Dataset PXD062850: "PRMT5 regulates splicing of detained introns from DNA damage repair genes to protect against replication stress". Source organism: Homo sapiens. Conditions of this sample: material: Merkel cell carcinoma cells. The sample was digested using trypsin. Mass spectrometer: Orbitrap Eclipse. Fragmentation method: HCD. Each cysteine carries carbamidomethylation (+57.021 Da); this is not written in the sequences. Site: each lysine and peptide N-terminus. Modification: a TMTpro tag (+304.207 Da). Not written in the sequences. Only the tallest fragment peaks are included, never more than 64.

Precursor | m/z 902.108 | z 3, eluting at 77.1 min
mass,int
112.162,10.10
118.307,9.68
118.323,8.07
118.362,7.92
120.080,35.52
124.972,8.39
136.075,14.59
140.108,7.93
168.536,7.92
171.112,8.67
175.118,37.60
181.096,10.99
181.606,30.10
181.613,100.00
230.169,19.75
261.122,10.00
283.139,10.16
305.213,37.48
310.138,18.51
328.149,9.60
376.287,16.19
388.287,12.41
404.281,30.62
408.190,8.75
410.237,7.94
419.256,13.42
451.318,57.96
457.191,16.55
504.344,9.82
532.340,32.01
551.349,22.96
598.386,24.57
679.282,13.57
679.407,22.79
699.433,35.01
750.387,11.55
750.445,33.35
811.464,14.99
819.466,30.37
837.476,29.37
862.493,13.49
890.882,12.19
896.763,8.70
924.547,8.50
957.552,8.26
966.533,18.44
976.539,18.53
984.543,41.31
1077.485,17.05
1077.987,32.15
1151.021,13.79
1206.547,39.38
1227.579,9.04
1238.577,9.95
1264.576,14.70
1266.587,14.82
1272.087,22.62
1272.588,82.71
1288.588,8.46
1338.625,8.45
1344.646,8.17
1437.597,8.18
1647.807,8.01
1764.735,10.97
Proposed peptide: VFPYIPWGPDVNNTVCTNER with a sodium ion in place of a proton (+21.982 Da); the site is not settled (0.40); else none of these (0.60)
Measured neutral mass: 2703.302 Da
Peak annotations:
m/z 175.12: y1 +R
m/z 679.28: y5
m/z 1206.55: y10
m/z 890.88: y15++
m/z 1077.49: y18++ +PYI
m/z 1151.02: y19++ +F
m/z 404.28: b1 +V
m/z 551.35: b2 +F
m/z 811.46: b4 +PY
m/z 924.55: b5 +I
m/z 376.29: a1
m/z 408.19: FPY internal
m/z 120.08: Imm-F
m/z 136.08: Imm-Y
m/z 305.21: cleaved tag
m/z 1077.99: y18++ isotope